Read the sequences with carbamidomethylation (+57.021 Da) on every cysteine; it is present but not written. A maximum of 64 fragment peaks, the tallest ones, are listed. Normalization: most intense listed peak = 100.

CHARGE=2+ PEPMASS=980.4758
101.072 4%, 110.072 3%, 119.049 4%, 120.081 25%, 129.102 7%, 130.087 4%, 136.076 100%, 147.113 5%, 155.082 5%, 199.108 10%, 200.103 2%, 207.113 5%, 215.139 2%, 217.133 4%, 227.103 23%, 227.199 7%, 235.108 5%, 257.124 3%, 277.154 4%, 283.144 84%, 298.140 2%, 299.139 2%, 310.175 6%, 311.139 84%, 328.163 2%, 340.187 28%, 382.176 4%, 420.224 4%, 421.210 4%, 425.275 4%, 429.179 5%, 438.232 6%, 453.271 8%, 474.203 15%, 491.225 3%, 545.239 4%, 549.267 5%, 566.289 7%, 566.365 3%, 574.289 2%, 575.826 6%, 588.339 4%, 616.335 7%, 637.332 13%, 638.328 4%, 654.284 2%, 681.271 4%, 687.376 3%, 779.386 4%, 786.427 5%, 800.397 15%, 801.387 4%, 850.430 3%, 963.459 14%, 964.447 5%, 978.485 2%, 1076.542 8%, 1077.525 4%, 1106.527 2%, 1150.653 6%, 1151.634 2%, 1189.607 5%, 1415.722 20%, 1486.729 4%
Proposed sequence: YFYAPELLYYAQQYK 0.90
Molecular formula: C98H130N18O25
Backbone bonds with an ion: 11 of 14
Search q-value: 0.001
Protein match: Albumin (ALB, P49822)
Residues: 172-186
Neutral mass: 1958.937 Da
Peak annotations:
immonium Q	101.072
immonium F	120.081
y1-H2O	129.102
y1-NH3	130.087
immonium Y	136.076
y1	147.113
internal PE-CO	199.108
internal AQ	200.103
internal YA-CO	207.113
internal PE	227.103
internal YA	235.108
internal QQ	257.124
internal LY	277.154
a2	283.144
internal APE	298.140
y2	310.175
b2	311.139
internal AQQ	328.163
internal PEL	340.187
internal FYA	382.176
y3-H2O	420.224
y3-NH3	421.210
y3	438.232
internal PELL	453.271
b3	474.203
internal YAQQ	491.225
b4	545.239
y4-NH3	549.267
y4	566.289
internal PELLY	616.335
y5	637.332
y6	800.397
y7	963.459
y8	1076.542
y11	1415.722

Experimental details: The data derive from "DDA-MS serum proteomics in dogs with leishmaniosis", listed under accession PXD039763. Sample from Canis lupus familiaris. Experimental condition: material: serum; extract: SCX elution 100 mM NH4HCO3. Proteins were subjected to digestion with trypsin. Instrument | Q Exactive.